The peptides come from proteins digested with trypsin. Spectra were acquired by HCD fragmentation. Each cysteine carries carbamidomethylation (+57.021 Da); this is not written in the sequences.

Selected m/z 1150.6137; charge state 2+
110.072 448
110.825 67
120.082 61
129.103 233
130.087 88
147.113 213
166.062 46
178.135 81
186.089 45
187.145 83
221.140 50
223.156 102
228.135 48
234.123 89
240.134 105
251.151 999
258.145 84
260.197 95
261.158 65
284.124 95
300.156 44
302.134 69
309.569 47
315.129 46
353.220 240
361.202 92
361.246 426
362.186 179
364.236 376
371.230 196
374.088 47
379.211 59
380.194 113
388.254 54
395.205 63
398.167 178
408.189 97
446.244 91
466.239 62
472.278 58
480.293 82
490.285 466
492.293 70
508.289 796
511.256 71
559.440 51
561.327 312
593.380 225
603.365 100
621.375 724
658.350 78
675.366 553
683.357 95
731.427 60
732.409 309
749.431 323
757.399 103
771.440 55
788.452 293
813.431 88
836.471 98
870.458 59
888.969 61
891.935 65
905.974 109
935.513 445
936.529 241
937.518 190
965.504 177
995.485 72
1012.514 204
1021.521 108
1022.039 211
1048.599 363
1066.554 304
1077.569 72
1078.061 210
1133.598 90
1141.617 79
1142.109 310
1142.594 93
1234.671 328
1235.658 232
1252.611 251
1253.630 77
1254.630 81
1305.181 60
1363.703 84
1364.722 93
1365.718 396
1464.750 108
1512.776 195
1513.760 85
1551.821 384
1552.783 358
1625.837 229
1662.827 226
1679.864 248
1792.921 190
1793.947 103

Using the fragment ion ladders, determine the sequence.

The 2+ precursor ion, m/z 1150.6137, has neutral mass 2299.213 Da.

y ladder as read from the C-terminus, with water plus a proton (19.018) as the base:
y1 147.113: +128.095 = K
y2 260.197: +113.084 = L/I
y3 361.246: +101.049 = T
y4 490.285: +129.039 = E
y5 561.327: +71.042 = A
y6 675.366: +114.039 = N
y7 788.452: +113.086 = L/I
y8 935.513: +147.061 = F
y9 1048.599: +113.086 = L/I
y(n) 1234.671: +186.072 = tentatively W, or A + D, or E + G, order unknown
y(n) 1363.703: +129.032 = E
y(n) 1464.750: +101.047 = T
y(n) 1792.921: +328.171 = an open gap
From the last y ion to the whole peptide (MH+): 507.30 = an open gap

b series, read from the N-terminus, beginning at a proton (1.007):
b2 258.145: +257.138 = tentatively E + K, or R + T, order unknown
b3 371.230: +113.085 = L/I
b4 508.289: +137.059 = H
b5 621.375: +113.086 = L/I
b6 749.431: +128.056 = Q
b7 836.471: +87.040 = S
b8 937.518: +101.047 = T
b9 1066.554: +129.036 = E
b11 1252.611: +186.057 = tentatively A + D, or E + G, order unknown
b13 1512.776: +260.165 = tentatively F + L/I, order unknown

Result: [gap 257.138]LHLQSTE[gap 186.057]LFLNAETLK, incomplete where a mass is shown. L is written for L/I.

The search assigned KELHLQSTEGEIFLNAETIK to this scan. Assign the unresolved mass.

The gap of 257.138 is KE, calculated 257.138.
The gap of 186.057 is GE, calculated 186.064.
The peptide's calculated mass is 2299.206 Da.

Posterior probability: 99%
Peak identities:
147.113: y1
260.197: y2
361.246: y3
490.285: y4
561.327: y5
675.366: y6
788.452: y7
935.513: y8
1048.599: y9
1234.671: y11
1363.703: y12
1464.750: y13
1551.821: y14
1679.864: y15
1792.921: y16
965.504: y17++
1022.039: y18++
258.145: b2
371.230: b3
508.289: b4
621.375: b5
749.431: b6
836.471: b7
937.518: b8
1066.554: b9
1252.611: b11
1365.718: b12
683.357: b12++
1512.776: b13
1625.837: b14
813.431: b14++
870.458: b15++
905.974: b16++
1077.569: b19++
129.103: y1-H2O
130.087: y1-NH3
472.278: y4-H2O
658.350: y6-NH3
1662.827: y15-NH3
1078.061: y19-NH3++
240.134: b2-H2O
353.220: b3-H2O
603.365: b5-H2O
731.427: b6-H2O
732.409: b6-NH3
1012.514: b18-NH3++
480.293: a4
593.380: a5
1141.617: prec-H2O++
1142.109: prec-NH3++
186.089: internal NA
223.156: internal LH-CO
228.135: internal LN
251.151: internal LH
261.158: internal IF
284.124: internal AET-H2O
300.156: internal GEI
302.134: internal AET
315.129: internal NAE
362.186: internal ELH-H2O
364.236: internal LHL
379.211: internal HLQ
380.194: internal ELH
446.244: internal FLNA
466.239: internal HLQS
492.293: internal LHLQ
110.072: imm H
120.082: imm F